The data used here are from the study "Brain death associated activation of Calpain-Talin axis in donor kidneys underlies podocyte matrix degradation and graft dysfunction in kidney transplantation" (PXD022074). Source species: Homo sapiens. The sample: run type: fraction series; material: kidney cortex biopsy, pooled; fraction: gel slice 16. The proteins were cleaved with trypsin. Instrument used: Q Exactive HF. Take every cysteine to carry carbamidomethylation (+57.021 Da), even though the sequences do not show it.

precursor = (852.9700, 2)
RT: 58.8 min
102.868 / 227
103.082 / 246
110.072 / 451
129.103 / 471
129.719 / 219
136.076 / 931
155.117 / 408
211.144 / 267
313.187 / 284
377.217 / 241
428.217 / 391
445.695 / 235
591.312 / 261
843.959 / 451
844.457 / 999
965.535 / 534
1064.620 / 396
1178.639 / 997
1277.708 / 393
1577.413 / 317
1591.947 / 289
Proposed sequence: (+26.02)-KGTDVNVFNTILTTR
Probability correct: 65%
Fragment assignments:
- 377.217: y3 +TTR
- 965.535: y8
- 1064.620: y9 +V
- 1178.639: y10 +N
- 1277.708: y11 +V
- 155.117: b1 +(+26.02)-K
- 313.187: b3 +GT
- 428.217: b4 +D
- 843.959: prec-H2O²⁺
- 844.457: prec-NH3²⁺